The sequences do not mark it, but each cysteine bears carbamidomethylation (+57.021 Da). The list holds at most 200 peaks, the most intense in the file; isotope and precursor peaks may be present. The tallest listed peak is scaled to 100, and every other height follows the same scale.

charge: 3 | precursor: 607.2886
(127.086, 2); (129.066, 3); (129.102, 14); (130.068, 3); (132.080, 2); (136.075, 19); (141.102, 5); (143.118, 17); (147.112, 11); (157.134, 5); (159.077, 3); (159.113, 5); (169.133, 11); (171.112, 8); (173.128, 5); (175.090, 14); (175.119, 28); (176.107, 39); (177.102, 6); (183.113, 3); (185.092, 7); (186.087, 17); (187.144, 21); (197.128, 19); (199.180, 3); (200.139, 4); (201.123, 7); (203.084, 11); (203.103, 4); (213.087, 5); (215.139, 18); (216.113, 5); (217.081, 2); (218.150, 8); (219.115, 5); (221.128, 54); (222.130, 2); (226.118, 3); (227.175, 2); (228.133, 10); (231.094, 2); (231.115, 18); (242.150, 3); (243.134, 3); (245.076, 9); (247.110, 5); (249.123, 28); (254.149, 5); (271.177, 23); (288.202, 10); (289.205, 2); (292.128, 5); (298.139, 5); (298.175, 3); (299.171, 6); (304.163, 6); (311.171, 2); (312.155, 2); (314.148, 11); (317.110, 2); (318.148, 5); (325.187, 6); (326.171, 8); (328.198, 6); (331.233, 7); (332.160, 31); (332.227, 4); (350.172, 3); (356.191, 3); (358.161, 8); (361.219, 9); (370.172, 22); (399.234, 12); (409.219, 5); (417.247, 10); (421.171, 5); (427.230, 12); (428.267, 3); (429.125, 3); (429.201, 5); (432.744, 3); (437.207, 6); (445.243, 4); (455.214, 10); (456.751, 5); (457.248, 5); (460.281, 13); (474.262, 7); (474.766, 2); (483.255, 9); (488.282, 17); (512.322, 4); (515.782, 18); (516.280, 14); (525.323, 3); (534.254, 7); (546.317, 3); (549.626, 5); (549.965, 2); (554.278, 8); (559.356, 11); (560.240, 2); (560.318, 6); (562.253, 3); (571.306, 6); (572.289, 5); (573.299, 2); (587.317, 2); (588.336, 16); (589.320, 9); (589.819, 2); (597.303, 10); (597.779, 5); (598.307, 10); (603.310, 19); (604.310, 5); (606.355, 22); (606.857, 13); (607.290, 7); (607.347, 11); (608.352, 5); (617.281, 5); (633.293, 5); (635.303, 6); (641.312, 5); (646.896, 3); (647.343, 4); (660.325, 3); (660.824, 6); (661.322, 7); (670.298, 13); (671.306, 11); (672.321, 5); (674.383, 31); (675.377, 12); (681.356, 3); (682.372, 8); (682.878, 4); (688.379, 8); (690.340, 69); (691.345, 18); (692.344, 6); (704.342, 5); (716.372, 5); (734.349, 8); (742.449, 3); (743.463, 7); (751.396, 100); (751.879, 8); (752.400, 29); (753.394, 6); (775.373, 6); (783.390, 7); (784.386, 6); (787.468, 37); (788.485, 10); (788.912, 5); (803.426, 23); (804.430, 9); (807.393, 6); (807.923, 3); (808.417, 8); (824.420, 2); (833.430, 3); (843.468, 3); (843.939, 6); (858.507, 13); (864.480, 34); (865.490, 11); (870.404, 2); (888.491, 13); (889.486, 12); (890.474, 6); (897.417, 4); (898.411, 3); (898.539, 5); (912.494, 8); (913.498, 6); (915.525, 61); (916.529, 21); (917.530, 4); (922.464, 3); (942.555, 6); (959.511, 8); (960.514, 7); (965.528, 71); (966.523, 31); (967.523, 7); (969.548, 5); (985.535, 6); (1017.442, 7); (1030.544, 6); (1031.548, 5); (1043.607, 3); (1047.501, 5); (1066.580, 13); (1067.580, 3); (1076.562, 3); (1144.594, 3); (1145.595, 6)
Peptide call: ELTEVSNDEISDAIER (0.99)
Chemical formula: C74H122N20O33
Bonds covered: 10 of 15
Observed mass: 1818.844 Da
Residues whose order the peaks leave open: E1-L2, T3-V5, S6-N7, D8-E9
Ions assigned:
175.119 → y1
304.163 → y2
417.247 → y3
488.282 → y4
603.310 → y5
690.340 → y6
803.426 → y7
1047.501 → y9
243.134 → b2
572.289 → b5
1017.442 → b9
399.234 → y3-H2O
326.171 → b3-H2O
455.214 → b4-H2O
554.278 → b5-H2O
641.312 → b6-H2O
215.139 → a2
607.290 → prec^3
604.310 → y5 isotope
691.345 → y6 isotope
692.344 → y6 2nd isotope
804.430 → y7 isotope

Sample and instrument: The sample: organism: Synechococcus; treatment: cyanophage infection. The proteins had been digested by trypsin. Acquired on Q Exactive with HCD.